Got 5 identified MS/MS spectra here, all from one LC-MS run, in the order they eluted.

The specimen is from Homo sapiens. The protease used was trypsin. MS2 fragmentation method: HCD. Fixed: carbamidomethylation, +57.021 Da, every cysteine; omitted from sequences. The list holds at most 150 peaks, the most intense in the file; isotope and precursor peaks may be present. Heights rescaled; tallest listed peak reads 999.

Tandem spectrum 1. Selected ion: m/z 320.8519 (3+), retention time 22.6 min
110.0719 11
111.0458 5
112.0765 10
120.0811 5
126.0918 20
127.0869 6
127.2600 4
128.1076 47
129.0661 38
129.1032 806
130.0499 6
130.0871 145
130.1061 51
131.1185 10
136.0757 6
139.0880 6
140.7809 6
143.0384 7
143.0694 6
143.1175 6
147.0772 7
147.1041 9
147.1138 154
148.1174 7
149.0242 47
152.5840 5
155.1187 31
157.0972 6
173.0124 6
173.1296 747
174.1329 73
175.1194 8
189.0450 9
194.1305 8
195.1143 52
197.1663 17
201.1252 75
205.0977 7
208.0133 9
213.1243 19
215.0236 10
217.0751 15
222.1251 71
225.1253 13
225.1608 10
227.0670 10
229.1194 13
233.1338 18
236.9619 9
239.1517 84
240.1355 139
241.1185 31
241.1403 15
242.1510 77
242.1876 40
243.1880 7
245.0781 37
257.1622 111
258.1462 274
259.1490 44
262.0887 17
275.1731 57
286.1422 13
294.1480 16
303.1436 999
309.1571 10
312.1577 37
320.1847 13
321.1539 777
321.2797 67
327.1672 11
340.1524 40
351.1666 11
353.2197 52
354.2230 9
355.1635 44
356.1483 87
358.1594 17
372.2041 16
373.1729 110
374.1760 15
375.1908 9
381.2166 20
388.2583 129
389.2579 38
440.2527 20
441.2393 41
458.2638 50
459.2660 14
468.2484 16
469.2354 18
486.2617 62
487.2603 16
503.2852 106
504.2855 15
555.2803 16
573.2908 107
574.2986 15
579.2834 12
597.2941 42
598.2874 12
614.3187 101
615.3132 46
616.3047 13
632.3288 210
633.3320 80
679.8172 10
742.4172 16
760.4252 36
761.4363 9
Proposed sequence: SLKEDLQK
Confidence: almost certain
Precursor error: +5.3 ppm
Explained peaks: 129.1032 y1-H2O | 130.0871 y1-NH3 | 130.1061 y1-H2O M+1 | 147.1138 y1 | 148.1174 y1 M+1 | 173.1296 a2 | 174.1329 a2 M+1 | 201.1252 b2 | 227.0670 internal ED-H2O | 229.1194 internal DL | 242.1510 internal LQ | 242.1876 internal LK | 245.0781 internal ED | 257.1622 y2-H2O | 258.1462 y2-NH3 | 259.1490 y2-NH3 M+1 | 275.1731 y2 | 355.1635 internal KED-H2O | 372.2041 y6-NH3 2+ | 373.1729 internal KED | 374.1760 internal KED M+1 | 388.2583 y3 | 389.2579 y3 M+1 | 440.2527 b4-H2O | 441.2393 b4-NH3 | 458.2638 b4 | 459.2660 b4 M+1 | 486.2617 y4-NH3 | 487.2603 y4-NH3 M+1 | 503.2852 y4 | 504.2855 y4 M+1 | 555.2803 b5-H2O | 573.2908 b5 | 574.2986 b5 M+1 | 614.3187 y5-H2O | 632.3288 y5 | 633.3320 y5 M+1 | 742.4172 y6-H2O | 760.4252 y6

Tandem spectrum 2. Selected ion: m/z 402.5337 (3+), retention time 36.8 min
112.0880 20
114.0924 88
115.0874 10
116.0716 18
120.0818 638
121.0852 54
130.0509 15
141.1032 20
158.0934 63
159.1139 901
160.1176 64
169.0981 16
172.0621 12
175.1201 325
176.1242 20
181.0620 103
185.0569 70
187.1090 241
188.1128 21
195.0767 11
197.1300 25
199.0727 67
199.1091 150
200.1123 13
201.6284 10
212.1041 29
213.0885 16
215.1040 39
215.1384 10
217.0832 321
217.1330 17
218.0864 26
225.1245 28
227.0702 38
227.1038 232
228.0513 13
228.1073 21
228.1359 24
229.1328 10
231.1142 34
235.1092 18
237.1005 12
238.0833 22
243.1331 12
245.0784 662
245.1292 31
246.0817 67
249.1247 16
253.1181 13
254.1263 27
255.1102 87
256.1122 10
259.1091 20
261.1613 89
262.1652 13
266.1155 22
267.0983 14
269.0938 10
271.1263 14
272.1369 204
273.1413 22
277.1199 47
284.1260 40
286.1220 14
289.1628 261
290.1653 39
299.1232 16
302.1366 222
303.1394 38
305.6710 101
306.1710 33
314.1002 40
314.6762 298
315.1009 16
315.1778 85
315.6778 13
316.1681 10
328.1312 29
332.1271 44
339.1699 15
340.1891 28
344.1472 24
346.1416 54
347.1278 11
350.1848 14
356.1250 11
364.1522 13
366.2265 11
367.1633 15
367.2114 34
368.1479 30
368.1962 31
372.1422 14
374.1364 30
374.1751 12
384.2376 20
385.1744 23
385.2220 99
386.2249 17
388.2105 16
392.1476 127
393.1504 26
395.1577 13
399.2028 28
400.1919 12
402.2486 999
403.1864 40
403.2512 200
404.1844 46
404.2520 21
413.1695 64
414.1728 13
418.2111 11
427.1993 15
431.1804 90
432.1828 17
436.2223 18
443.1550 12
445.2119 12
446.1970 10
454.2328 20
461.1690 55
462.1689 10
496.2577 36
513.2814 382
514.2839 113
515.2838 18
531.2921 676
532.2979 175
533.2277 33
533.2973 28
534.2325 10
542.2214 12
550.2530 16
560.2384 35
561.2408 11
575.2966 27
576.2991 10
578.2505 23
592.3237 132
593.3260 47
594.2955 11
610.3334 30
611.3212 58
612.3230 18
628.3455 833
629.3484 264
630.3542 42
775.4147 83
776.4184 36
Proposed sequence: SVDEFPEINR
Confidence: almost certain
Precursor error: +5.7 ppm
Explained peaks: 112.0880 R-NH3 immonium | 120.0818 F immonium | 121.0852 F immonium M+1 | 158.0934 y1-NH3 | 159.1139 a2 | 160.1176 a2 M+1 | 169.0981 b2-H2O | 175.1201 y1 | 176.1242 y1 M+1 | 187.1090 b2 | 188.1128 b2 M+1 | 199.1091 internal PE-CO | 200.1123 internal PE-CO M+1 | 201.6284 y3 2+ | 215.1040 internal VD | 215.1384 internal EI-CO | 217.0832 internal DE-CO | 217.1330 internal FP-CO | 218.0864 internal DE-CO M+1 | 225.1245 internal EI-H2O | 227.1038 internal PE | 228.1073 internal PE M+1 | 228.1359 internal IN | 243.1331 internal EI | 245.0784 internal DE | 245.1292 internal FP | 246.0817 internal DE M+1 | 249.1247 internal EF-CO | 259.1091 internal EF-H2O | 272.1369 y2-NH3 | 273.1413 y2-NH3 M+1 | 277.1199 internal EF | 284.1260 b3-H2O | 289.1628 y2 | 290.1653 y2 M+1 | 302.1366 b3 | 303.1394 b3 M+1 | 305.6710 y5-H2O 2+ | 306.1710 y5-H2O 2+ M+1 | 314.6762 y5 2+ | 315.1778 y5 2+ M+1 | 315.6778 y5 2+ M+2 | 340.1891 internal PEI | 344.1472 internal VDE | 374.1364 internal DEF-H2O | 374.1751 internal EFP | 384.2376 y3-H2O | 385.2220 y3-NH3 | 386.2249 y3-NH3 M+1 | 388.2105 y6 2+ | 392.1476 internal DEF | 393.1504 internal DEF M+1 | 403.1864 a4 | 413.1695 b4-H2O | 414.1728 b4-H2O M+1 | 431.1804 b4 | 432.1828 b4 M+1 | 454.2328 internal PEIN | 513.2814 y4-H2O | 514.2839 y4-H2O M+1 | 515.2838 y4-H2O M+2 | 531.2921 y4 | 532.2979 y4 M+1 | 533.2973 y4 M+2 | 550.2530 a5 | 560.2384 b5-H2O | 561.2408 b5-H2O M+1 | 578.2505 b5 | 610.3334 y5-H2O | 611.3212 y5-NH3 | 612.3230 y5-NH3 M+1 | 628.3455 y5 | 629.3484 y5 M+1 | 630.3542 y5 M+2 | 775.4147 y6 | 776.4184 y6 M+1

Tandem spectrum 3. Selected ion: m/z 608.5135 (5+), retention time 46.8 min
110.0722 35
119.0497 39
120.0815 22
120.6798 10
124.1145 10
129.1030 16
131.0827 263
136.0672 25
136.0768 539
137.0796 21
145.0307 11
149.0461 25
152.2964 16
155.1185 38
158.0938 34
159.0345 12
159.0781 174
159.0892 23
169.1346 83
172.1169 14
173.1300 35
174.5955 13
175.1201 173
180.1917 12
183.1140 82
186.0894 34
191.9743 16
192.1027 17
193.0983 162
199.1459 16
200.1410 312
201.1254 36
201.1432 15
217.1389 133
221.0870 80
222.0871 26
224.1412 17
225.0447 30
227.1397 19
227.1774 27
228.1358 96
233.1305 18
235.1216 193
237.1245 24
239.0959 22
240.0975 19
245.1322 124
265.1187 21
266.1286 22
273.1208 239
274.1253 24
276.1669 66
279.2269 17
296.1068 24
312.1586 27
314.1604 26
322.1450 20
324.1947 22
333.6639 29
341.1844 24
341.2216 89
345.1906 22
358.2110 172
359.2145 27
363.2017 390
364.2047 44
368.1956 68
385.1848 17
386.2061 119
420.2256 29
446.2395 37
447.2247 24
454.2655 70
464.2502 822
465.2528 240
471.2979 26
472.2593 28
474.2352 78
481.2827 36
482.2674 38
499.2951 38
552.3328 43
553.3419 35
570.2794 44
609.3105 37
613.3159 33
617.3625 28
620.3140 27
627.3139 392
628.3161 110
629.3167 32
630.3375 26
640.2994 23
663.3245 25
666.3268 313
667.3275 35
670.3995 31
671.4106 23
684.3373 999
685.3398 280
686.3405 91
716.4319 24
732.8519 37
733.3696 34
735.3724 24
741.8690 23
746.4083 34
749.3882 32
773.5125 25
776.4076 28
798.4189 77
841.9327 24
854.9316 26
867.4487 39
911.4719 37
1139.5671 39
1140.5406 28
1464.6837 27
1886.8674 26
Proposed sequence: SANILMIPHPHLHQYEVSSSLGYTSTR
Confidence: highly likely
Precursor error: +7.6 ppm
Explained peaks: 110.0722 H immonium | 131.0827 a2 | 136.0768 Y immonium | 137.0796 Y immonium M+1 | 158.0938 y1-NH3 | 159.0781 b2 | 173.1300 internal SL-CO | 175.1201 y1 | 183.1140 internal SL-H2O | 186.0894 internal AN | 200.1410 internal NI-CO | 201.1254 internal SL | 201.1432 internal NI-CO M+1 | 217.1389 internal LM-CO | 227.1774 internal IL | 228.1358 internal NI | 235.1216 internal PH | 237.1245 internal YT-CO | 245.1322 internal LM | 265.1187 internal YT | 266.1286 internal HQ | 273.1208 b3 | 274.1253 b3 M+1 | 276.1669 y2 | 314.1604 y5 2+ | 322.1450 internal GYT | 333.6639 y6-H2O 2+ | 341.2216 internal NIL | 345.1906 y3-H2O | 358.2110 a4 | 359.2145 a4 M+1 | 363.2017 y3 | 364.2047 y3 M+1 | 368.1956 b4-H2O | 386.2061 b4 | 446.2395 y4-H2O | 447.2247 y4-NH3 | 464.2502 y4 | 465.2528 y4 M+1 | 471.2979 a5 | 472.2593 internal NILM | 481.2827 b5-H2O | 482.2674 b5-NH3 | 499.2951 b5 | 627.3139 y5 | 628.3161 y5 M+1 | 629.3167 y5 M+2 | 630.3375 b6 | 666.3268 y6-H2O | 667.3275 y6-H2O M+1 | 684.3373 y6 | 685.3398 y6 M+1 | 686.3405 y6 M+2 | 1139.5671 y11-H2O

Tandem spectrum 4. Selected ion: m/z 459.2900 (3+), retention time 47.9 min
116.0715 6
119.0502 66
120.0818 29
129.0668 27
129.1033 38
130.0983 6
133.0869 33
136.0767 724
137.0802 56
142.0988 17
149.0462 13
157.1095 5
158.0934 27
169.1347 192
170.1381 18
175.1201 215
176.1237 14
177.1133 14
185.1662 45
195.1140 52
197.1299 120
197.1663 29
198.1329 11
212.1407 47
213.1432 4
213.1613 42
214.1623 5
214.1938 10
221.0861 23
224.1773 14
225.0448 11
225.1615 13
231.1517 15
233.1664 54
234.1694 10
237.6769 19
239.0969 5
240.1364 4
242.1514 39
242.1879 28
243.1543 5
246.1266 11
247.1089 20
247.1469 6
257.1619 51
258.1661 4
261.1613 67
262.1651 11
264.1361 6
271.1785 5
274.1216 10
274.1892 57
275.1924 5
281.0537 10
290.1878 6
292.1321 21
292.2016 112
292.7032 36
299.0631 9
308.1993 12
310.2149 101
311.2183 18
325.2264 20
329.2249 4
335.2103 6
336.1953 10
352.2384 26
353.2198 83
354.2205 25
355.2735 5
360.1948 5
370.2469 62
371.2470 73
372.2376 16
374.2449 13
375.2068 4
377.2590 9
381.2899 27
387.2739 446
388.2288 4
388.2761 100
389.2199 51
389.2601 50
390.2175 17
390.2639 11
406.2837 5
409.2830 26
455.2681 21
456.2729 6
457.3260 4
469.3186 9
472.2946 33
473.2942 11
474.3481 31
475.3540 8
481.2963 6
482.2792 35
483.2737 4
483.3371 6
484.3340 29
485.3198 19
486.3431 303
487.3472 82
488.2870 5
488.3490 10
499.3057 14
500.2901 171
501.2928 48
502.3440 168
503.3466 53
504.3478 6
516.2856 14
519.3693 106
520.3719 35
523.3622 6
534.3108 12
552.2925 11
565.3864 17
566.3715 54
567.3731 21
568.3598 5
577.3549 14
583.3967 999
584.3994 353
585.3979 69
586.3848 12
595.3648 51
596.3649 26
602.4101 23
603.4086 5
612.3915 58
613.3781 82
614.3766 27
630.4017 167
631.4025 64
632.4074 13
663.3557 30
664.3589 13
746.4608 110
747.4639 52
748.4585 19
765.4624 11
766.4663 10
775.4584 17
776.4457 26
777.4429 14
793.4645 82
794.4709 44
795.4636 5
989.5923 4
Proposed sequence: KLFIQYPVLVR
Confidence: almost certain
Precursor error: +6.8 ppm
Explained peaks: 120.0818 F immonium | 136.0767 Y immonium | 137.0802 Y immonium M+1 | 157.1095 y1-H2O | 158.0934 y1-NH3 | 169.1347 internal PV-CO | 170.1381 internal PV-CO M+1 | 175.1201 y1 | 176.1237 y1 M+1 | 185.1662 internal VL-CO | 197.1299 internal PV | 198.1329 internal PV M+1 | 213.1613 internal VL | 214.1623 internal VL M+1 | 214.1938 a2 | 224.1773 b2-H2O | 225.1615 b2-NH3 | 233.1664 internal LF-CO | 234.1694 internal LF-CO M+1 | 242.1514 internal IQ | 242.1879 b2 | 243.1543 internal IQ M+1 | 257.1619 y2-NH3 | 258.1661 y2-NH3 M+1 | 261.1613 internal LF | 262.1651 internal LF M+1 | 264.1361 internal QY-CO | 274.1892 y2 | 275.1924 y2 M+1 | 292.1321 internal QY | 292.2016 y5 2+ | 292.7032 y5 2+ M+1 | 310.2149 internal PVL | 311.2183 internal PVL M+1 | 360.1948 internal YPV | 370.2469 y3-NH3 | 371.2470 b3-H2O | 374.2449 internal LFI | 387.2739 y3 | 388.2288 b6-H2O 2+ | 388.2761 y3 M+1 | 389.2199 internal FIQ | 389.2601 b3 | 390.2639 b3 M+1 | 409.2830 internal PVLV | 469.3186 y4-NH3 | 474.3481 a4 | 475.3540 a4 M+1 | 484.3340 b4-H2O | 485.3198 b4-NH3 | 486.3431 y4 | 487.3472 y4 M+1 | 488.3490 y4 M+2 | 502.3440 b4 | 503.3466 b4 M+1 | 504.3478 b4 M+2 | 566.3715 y5-NH3 | 567.3731 y5-NH3 M+1 | 583.3967 y5 | 584.3994 y5 M+1 | 585.3979 y5 M+2 | 602.4101 a5 | 603.4086 a5 M+1 | 612.3915 b5-H2O | 613.3781 b5-NH3 | 614.3766 b5-NH3 M+1 | 630.4017 b5 | 631.4025 b5 M+1 | 632.4074 b5 M+2 | 746.4608 y6 | 747.4639 y6 M+1 | 775.4584 b6-H2O | 776.4457 b6-NH3 | 777.4429 b6-NH3 M+1 | 793.4645 b6 | 794.4709 b6 M+1 | 989.5923 b8

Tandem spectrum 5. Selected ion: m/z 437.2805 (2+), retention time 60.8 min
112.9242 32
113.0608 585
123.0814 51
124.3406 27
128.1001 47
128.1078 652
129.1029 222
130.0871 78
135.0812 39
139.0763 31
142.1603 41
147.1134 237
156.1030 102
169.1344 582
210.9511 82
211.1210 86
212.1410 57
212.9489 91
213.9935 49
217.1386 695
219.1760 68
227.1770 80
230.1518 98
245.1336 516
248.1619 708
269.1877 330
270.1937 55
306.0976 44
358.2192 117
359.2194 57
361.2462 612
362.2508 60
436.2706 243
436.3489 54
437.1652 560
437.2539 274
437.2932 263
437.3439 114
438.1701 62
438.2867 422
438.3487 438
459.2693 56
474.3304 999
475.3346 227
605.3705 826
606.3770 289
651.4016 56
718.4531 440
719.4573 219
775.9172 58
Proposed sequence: [Acetyl]-LLMILTK
Confidence: almost certain
Precursor error: +6.8 ppm
Explained peaks: 128.1078 a1 | 129.1029 y1-H2O | 130.0871 y1-NH3 | 147.1134 y1 | 156.1030 b1 | 217.1386 internal LM-CO | 227.1770 internal IL | 230.1518 y2-H2O | 245.1336 internal LM | 248.1619 y2 | 269.1877 b2 | 270.1937 b2 M+1 | 358.2192 internal LMI | 359.2194 internal LMI M+1 | 361.2462 y3 | 362.2508 y3 M+1 | 459.2693 internal MILT | 474.3304 y4 | 475.3346 y4 M+1 | 605.3705 y5 | 606.3770 y5 M+1 | 718.4531 y6 | 719.4573 y6 M+1